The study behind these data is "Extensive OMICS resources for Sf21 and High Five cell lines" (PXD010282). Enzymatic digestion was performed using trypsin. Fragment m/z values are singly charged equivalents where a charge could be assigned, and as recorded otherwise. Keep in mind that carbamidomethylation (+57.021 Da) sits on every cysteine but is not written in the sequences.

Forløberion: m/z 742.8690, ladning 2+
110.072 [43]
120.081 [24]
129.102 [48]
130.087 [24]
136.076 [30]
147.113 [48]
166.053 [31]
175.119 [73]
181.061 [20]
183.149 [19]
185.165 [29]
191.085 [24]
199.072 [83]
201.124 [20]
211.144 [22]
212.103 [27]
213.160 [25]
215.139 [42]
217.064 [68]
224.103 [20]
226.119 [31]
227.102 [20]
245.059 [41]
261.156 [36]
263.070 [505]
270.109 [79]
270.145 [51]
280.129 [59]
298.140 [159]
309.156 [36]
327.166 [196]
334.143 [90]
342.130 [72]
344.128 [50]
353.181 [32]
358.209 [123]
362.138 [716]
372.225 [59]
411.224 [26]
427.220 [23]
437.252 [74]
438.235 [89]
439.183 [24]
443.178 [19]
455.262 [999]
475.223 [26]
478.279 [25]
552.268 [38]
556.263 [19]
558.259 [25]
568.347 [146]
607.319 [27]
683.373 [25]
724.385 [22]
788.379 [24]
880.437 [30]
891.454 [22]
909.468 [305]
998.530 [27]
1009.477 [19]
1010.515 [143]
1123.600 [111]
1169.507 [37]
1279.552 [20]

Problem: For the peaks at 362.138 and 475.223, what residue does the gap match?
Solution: Measured gap 113.085 versus residue mass 113.084: a match to leucine or isoleucine (L/I).

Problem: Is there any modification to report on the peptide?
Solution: Modified: yes (oxidation on M1).

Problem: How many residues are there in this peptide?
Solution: 13 amino acid residues.

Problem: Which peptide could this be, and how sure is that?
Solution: M[Oxidation]DVLTPEDLPPNK
ID confidence: 0.99

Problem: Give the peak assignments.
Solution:
* 129.102 = y1-H2O
* 130.087 = y1-NH3
* 147.113 = y1
* 183.149 = internal-LP-CO
* 185.165 = internal-VL-CO
* 199.072 = b2-CH4SO
* 211.144 = internal-LP
* 212.103 = internal-PN
* 213.160 = internal-VL
* 215.139 = internal-LT
* 227.102 = internal-PE
* 245.059 = b2-H2O
* 261.156 = y2
* 263.070 = b2
* 298.140 = b3-CH4SO
* 309.156 = internal-PPN
* 334.143 = a3
* 342.130 = internal-PED
* 344.128 = b3-H2O
* 358.209 = y3
* 362.138 = b3
* 411.224 = b4-CH4SO
* 437.252 = y4-H2O
* 438.235 = y4-NH3
* 443.178 = internal-TPED
* 455.262 = y4
* 475.223 = b4
* 552.268 = internal-PEDLP
* 558.259 = b5-H2O
* 568.347 = y5
* 683.373 = y6
* 891.454 = y8-H2O
* 909.468 = y8
* 1010.515 = y9
* 1123.600 = y10

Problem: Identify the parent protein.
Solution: Nucleolar GTP-binding protein 1 (LOC118279740, A0A9R0E2Y3, Spodoptera frugiperda), residues 291 to 303 (shared; other genes: 1).